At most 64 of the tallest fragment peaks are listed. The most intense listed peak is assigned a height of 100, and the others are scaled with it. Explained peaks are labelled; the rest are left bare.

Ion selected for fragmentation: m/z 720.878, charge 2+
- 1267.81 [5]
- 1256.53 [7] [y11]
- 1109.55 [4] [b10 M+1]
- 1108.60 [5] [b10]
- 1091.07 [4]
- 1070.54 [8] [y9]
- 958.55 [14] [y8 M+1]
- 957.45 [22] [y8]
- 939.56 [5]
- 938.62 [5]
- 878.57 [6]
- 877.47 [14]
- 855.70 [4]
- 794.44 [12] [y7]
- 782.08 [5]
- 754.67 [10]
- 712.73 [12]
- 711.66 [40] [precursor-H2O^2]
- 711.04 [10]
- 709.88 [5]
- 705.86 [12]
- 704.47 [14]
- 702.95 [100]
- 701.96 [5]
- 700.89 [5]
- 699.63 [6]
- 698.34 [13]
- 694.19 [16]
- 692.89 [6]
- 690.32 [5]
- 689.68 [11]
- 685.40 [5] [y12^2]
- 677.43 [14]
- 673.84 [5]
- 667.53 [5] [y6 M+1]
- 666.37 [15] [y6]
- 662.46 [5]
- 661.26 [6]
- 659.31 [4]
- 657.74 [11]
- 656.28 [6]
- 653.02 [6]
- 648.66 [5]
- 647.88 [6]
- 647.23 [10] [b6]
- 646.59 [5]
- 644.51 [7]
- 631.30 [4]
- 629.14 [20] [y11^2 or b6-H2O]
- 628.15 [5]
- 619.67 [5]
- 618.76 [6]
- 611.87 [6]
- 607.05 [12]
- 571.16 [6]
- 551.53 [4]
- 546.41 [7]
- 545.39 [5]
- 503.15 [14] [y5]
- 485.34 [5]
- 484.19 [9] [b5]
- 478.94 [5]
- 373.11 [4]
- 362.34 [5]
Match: AIGELYQYGLSAR (0.99)
Elemental formula: C65H101N17O20
Intensity explained: 30%
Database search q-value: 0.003

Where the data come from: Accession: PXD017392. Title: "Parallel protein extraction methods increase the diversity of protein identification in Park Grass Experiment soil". Sample conditions: organism: uncultivated soil bacteria; material: soil (bacterial protein); setting: grassland soil, untreated control area, 5-10 cm depth. Enzymatic digestion was performed using trypsin. Spectra were acquired on LTQ Orbitrap. Fragment tolerance: 0.5 m/z.